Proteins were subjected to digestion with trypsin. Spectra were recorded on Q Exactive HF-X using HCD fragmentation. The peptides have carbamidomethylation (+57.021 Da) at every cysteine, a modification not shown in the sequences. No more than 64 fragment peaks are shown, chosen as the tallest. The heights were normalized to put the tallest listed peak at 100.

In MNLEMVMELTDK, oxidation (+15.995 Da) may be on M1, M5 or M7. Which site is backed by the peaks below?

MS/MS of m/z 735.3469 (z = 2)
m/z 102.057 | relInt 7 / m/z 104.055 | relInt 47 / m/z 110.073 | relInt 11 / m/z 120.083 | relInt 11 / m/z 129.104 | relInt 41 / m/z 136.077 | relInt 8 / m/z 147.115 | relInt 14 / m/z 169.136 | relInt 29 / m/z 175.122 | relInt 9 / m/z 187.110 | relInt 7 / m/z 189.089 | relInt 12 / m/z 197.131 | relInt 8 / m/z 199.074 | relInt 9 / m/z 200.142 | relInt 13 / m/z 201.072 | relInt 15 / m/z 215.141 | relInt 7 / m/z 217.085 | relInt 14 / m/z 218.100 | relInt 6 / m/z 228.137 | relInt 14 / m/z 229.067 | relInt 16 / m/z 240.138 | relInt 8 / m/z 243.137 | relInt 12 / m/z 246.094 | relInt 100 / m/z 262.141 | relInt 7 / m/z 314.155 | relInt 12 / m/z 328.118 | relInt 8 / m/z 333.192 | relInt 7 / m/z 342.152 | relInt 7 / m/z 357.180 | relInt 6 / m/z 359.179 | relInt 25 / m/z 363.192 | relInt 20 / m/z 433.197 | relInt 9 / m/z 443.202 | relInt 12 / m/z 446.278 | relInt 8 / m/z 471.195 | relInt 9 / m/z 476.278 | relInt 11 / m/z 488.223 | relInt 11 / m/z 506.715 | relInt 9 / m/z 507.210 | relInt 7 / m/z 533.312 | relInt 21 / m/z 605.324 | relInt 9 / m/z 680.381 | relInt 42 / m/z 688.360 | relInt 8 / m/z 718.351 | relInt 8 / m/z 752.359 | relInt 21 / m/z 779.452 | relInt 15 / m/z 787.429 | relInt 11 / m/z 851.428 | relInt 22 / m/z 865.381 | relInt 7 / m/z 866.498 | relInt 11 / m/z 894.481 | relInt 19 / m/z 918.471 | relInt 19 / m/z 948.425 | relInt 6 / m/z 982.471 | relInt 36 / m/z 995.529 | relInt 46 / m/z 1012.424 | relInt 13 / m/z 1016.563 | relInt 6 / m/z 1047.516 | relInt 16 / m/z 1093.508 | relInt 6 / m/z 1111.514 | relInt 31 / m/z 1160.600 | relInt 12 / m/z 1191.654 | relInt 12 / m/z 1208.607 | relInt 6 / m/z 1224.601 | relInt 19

The modification is located at M7, i.e. MNLEMVM[Oxidation]ELTDK. A modification at M7 accounts for y6 at 752.359 and y7 at 851.428, whereas one at M5 does not. For b2 at 246.094, y8 at 982.471 and y9 at 1111.514, M7 gives a match and placement on M1 gives none.

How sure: 99%
Assigned peaks: 102.057 = imm(E) | 104.055 = imm(M) | 129.104 = y1-18 | 147.115 = y1 | 189.089 = TD-28 internal | 197.131 = LT-18 internal | 199.074 = TD-18 internal | 200.142 = NL-28 internal | 215.141 = LT internal | 217.085 = TD internal | 218.100 = a2 | 228.137 = NL internal | 229.067 = b2-17 | 243.137 = LE internal | 246.094 = b2 | 262.141 = y2 | 342.152 = b3-17 | 357.180 = NLE internal | 359.179 = b3 | 363.192 = y3 | 471.195 = b4-17 | 476.278 = y4 | 488.223 = b4 | 605.324 = y5 | 688.360 = y6-64 | 752.359 = y6 | 787.429 = y7-64 | 851.428 = y7 | 865.381 = b7 | 918.471 = y8-64 | 982.471 = y8 | 1047.516 = y9-64 | 1093.508 = y9-18 | 1111.514 = y9 | 1160.600 = y10-64 | 1224.601 = y10